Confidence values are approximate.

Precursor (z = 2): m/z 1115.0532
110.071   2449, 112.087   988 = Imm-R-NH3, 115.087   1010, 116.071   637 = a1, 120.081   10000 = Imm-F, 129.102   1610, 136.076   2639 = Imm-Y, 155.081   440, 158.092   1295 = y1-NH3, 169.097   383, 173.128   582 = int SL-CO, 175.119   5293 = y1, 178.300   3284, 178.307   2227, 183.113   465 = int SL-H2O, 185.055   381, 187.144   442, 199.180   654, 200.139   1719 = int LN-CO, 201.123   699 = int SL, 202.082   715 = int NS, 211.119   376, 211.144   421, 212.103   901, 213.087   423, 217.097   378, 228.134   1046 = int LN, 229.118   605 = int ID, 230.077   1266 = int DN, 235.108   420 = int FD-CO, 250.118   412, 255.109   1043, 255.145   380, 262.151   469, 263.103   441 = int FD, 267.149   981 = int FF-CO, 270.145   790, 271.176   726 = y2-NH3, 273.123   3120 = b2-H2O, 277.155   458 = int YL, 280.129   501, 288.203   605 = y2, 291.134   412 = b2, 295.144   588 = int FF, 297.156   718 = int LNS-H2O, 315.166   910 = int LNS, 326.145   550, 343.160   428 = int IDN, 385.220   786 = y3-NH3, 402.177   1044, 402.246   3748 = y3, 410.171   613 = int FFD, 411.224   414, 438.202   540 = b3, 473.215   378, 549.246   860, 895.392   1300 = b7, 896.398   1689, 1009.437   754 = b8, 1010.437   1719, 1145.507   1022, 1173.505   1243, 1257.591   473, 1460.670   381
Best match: (+42.01)-TFFDRADNYLNSLIDNIR
Match confidence: highly likely, 90%
Alternatives: none close
Chemical formula: C99H149N27O32
Calculated monoisotopic mass: 2228.0862 Da
Mass error: +2.5 ppm
Cleavages seen: 7 of 17

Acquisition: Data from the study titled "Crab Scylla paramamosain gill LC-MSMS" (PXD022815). Sample: Scylla paramamosain. Proteins were subjected to digestion with trypsin. Fragmentation by HCD; spectra measured on Orbitrap Fusion Lumos.